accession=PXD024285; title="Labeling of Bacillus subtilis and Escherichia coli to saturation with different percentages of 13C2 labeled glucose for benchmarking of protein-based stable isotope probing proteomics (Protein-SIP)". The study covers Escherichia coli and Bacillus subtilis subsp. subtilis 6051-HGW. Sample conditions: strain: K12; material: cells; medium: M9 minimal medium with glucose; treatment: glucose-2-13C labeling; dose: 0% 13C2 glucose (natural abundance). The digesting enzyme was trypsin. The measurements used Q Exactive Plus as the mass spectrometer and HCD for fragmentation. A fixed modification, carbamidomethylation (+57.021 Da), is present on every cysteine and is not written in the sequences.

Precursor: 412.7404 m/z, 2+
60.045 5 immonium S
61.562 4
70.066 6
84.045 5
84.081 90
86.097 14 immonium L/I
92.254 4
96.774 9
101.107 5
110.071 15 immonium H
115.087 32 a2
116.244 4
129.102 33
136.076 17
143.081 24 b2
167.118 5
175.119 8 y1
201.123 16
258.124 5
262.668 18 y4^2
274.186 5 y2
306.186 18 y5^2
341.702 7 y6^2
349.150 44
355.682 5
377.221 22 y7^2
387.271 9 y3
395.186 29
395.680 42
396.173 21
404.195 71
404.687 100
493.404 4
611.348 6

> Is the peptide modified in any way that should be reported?
No, there is none to report.

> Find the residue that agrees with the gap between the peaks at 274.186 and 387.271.
The step is 113.085; leucine or isoleucine (L/I) has residue mass 113.084 and matches it.

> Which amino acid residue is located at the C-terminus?
Arginine (R).

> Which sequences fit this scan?
AAASHLVR
Reliability: 99%

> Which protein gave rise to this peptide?
7alpha-hydroxysteroid dehydrogenase (hdhA, P0AET9, Escherichia coli), residues 164 to 171.

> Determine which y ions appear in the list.
y1, y2, y3, y4, y5, y6 and y7.

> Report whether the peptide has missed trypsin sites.
No missed cleavages.